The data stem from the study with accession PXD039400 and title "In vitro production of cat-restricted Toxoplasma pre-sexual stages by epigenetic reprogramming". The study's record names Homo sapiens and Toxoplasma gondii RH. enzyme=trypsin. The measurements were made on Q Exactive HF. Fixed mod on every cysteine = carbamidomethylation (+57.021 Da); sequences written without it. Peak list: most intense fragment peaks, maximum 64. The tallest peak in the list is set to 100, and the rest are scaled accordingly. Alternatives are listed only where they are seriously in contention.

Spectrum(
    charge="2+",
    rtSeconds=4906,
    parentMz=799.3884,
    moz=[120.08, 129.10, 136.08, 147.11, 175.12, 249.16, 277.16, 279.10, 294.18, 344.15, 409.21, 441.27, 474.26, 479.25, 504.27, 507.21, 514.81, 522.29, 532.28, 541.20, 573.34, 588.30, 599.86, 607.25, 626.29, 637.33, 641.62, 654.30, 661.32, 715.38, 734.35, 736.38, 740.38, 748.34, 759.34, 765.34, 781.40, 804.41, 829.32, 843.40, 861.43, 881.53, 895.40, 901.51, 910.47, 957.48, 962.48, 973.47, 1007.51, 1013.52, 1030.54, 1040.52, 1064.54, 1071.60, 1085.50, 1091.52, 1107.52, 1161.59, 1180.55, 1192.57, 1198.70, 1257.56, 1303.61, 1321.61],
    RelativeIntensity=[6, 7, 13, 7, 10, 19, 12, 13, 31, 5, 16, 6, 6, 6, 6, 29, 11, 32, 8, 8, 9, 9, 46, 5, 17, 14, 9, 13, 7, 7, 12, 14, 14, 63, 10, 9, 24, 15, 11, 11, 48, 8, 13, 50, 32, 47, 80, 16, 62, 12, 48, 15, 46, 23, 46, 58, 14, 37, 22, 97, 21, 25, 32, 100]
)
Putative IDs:
#1 YLETETLSEDEIR (secure, 99%)
Mods: none | Chemical formula: C68H108N16O28 | Calculated mass: 1596.7519 Da | Precursor mass error: +6.5 ppm | Bond coverage: 9 of 12 | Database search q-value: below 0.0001 | Neutral mass: 1596.762 Da | Order taken from the database: Y1-L2, D10-I12
Labelled peaks:
immonium Y: 136.08
y(1): 175.12
a(2): 249.16
b(2): 277.16
y(4): 532.28
y(5): 661.32
y(6): 748.34
y(7): 861.43
y(8): 962.48
y(9): 1091.52
y(10): 1192.57
y(11)-H2O: 1303.61
y(11): 1321.61